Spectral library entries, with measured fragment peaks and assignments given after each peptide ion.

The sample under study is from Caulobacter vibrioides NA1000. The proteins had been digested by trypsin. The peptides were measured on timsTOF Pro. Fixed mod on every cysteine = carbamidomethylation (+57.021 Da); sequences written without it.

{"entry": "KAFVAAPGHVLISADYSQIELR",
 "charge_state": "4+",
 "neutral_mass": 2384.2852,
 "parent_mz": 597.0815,
 "mz_array": [243.13, 261.20, 266.14, 267.13, 272.18, 323.18, 359.64, 365.20, 370.18, 384.21, 390.22, 392.21, 417.24, 426.25, 428.21, 431.21, 440.24, 445.22, 460.62, 471.26, 476.28, 477.76, 495.25, 500.29, 501.28, 506.19, 530.32, 531.34, 533.78, 546.32, 546.83, 602.86, 622.32, 641.36, 641.41, 646.39, 652.35, 658.39, 673.37, 681.90, 690.26, 704.36, 728.40, 739.42, 741.41, 742.43, 746.35, 781.93, 820.94, 846.44, 849.42, 879.49, 885.44, 892.48, 966.48, 978.56, 982.46, 983.45, 1000.44, 1000.46, 1099.54, 1100.53, 1476.80, 1488.82],
 "intensity_array": [14, 30, 19, 17, 14, 14, 19, 16, 18, 14, 19, 18, 65, 18, 14, 17, 16, 15, 16, 19, 21, 16, 23, 15, 18, 14, 100, 14, 19, 24, 37, 14, 14, 23, 16, 18, 13, 77, 13, 18, 18, 20, 13, 24, 14, 17, 21, 22, 14, 16, 17, 18, 14, 15, 20, 42, 15, 16, 19, 51, 15, 14, 67, 40],
 "label": ["", "", "", "", "", "", "", "", "", "", "", "", "y3", "", "", "", "b9^2", "", "", "", "", "", "", "b5-NH3", "", "", "y4", "", "", "b11^2", "", "b12^2", "", "y5-NH3", "", "b13^2", "", "y5", "", "b14^2", "", "", "y6-NH3", "b15^2", "", "b8", "", "", "b16^2", "", "", "b9", "", "", "", "b10", "", "", "", "", "", "", "", "y13-H2O"]}
Match confidence: 99%